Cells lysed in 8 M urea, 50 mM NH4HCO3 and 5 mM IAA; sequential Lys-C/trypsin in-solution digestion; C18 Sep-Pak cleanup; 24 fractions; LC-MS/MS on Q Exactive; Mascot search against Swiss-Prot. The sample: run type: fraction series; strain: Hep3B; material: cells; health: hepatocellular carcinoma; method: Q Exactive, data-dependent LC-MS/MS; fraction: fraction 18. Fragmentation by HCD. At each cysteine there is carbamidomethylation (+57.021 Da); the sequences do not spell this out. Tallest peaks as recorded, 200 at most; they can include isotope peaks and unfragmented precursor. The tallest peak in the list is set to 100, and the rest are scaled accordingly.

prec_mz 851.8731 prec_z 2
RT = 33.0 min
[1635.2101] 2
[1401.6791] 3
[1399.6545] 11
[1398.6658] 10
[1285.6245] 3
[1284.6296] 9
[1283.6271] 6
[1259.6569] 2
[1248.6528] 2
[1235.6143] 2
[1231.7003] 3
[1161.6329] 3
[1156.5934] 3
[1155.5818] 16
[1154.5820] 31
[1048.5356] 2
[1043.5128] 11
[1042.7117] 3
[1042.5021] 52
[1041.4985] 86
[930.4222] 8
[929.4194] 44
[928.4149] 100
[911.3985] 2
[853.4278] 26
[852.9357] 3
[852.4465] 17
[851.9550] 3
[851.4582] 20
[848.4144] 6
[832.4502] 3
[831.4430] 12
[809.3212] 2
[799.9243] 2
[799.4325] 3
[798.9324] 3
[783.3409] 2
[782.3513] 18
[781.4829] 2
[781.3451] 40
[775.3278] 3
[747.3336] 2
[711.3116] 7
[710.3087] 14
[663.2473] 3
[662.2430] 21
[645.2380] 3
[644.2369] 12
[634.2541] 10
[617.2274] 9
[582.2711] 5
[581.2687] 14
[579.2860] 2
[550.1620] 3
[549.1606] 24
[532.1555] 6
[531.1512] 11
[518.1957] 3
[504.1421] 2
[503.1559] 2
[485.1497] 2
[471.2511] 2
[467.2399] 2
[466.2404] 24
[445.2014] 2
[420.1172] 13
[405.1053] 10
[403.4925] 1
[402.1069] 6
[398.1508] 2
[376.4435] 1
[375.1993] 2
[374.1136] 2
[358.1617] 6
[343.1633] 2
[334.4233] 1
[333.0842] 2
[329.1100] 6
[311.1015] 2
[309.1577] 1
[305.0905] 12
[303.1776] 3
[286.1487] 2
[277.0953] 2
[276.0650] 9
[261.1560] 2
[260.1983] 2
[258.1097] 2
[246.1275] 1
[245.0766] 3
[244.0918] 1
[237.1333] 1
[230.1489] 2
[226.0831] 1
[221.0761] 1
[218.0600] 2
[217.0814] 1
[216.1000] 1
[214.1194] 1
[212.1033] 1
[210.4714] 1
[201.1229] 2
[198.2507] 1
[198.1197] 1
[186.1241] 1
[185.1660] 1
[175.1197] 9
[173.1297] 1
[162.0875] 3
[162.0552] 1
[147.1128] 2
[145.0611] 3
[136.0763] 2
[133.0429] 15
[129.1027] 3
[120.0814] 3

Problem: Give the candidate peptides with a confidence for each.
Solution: SGCDEIIFAEDYQR (0.99)

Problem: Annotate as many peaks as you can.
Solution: 120.0814 = Imm-F; 133.0429 = Imm-C(cam); 136.0763 = Imm-Y; 145.0611 = b(2); 175.1197 = y(1); 217.0814 = internal DE-CO; 218.0600 = internal GC; 245.0766 = internal DE; 276.0650 = internal CD; 277.0953 = a(3); 286.1487 = y(2)-NH3; 303.1776 = y(2); 305.0905 = b(3); 333.0842 = internal GCD; 358.1617 = internal DEI; 402.1069 = b(4)-H2O; 405.1053 = internal CDE; 420.1172 = b(4); 466.2404 = y(3); 467.2399 = y(3) M+1; 531.1512 = b(5)-H2O; 532.1555 = b(5)-H2O M+1; 549.1606 = b(5); 550.1620 = b(5) M+1; 581.2687 = y(4); 582.2711 = y(4) M+1; 634.2541 = a(6); 644.2369 = b(6)-H2O; 645.2380 = b(6)-H2O M+1; 662.2430 = b(6); 663.2473 = b(6) M+1; 710.3087 = y(5); 711.3116 = y(5) M+1; 747.3336 = a(7); 775.3278 = b(7); 781.3451 = y(6); 782.3513 = y(6) M+1; 928.4149 = y(7); 929.4194 = y(7) M+1; 930.4222 = y(7) M+2; 1041.4985 = y(8); 1042.5021 = y(8) M+1; 1043.5128 = y(8) M+2; 1154.5820 = y(9); 1155.5818 = y(9) M+1; 1156.5934 = y(9) M+2; 1283.6271 = y(10); 1284.6296 = y(10) M+1; 1285.6245 = y(10) M+2; 1398.6658 = y(11)

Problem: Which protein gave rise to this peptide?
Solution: LIM and cysteine-rich domains protein 1 (LMCD1, Q9NZU5), residues 309 to 322.

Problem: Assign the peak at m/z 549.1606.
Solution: Peak m/z 549.1606 -> b(5): the first 5 residues (SGCDE), charge 1+.